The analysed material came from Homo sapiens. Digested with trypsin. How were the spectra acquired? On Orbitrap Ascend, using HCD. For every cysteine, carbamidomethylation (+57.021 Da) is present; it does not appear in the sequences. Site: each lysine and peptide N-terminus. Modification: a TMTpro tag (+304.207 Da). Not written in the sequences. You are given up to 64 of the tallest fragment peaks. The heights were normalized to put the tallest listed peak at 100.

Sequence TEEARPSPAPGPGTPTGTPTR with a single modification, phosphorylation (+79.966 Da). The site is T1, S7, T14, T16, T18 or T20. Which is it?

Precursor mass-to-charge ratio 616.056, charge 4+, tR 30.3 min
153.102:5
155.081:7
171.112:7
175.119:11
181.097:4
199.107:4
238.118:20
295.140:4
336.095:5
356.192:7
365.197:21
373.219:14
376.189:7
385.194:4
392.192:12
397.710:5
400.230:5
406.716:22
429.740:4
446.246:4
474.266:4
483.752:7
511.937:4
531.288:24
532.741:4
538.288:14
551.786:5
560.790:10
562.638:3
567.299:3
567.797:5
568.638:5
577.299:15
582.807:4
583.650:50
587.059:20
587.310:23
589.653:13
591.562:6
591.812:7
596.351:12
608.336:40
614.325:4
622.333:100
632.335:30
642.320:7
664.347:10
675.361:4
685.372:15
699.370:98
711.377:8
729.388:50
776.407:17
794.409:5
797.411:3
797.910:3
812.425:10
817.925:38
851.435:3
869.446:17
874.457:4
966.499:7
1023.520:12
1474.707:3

The modified residue is T14: TEEARPSPAPGPGT[+79.9663]PTGTPTR. With the modification on T14 there is a fit to y_7(2+) at 365.197, y_6 at 632.335 and y_7 at 729.388; with it on T16 there is not. The modification must be on T14, not on T18, to fit y_5 at 531.288, y_6 at 632.335 and y_7 at 729.388. ion(s): y_5 at 531.288, y_6 at 632.335 and y_7 at 729.388 | fits: T14 | does not fit: T20.

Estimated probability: 0.99
Peak assignments:
mz,ion
175.119,y_1
373.219,y_3
474.266,y_4
531.288,y_5
632.335,y_6
729.388,y_7
365.197,y_7(2+)
532.741,y_10(2+)
664.347,b_3
446.246,b_5(2+)
538.288,b_7(2+)
622.333,b_9(2+)
699.370,b_11(2+)
776.407,b_13(2+)
356.192,y_3-NH3
614.325,y_6-H2O
711.377,y_7-H2O
812.425,y_8-H3PO4
406.716,y_8-H3PO4(2+)
869.446,y_9-H3PO4
966.499,y_10-H3PO4
483.752,y_10-H3PO4(2+)
1023.520,y_11-H3PO4
560.790,y_12-H3PO4(2+)
874.457,b_5-NH3
817.925,b_14-H3PO4(2+)
591.562,p-H3PO4(4+)
155.081,int. PG
171.112,int. PT-CO
181.097,int. PT-H2O
199.107,int. PT
336.095,int. PGT[+79.9663]
591.812,p-H3PO4(4+) 13C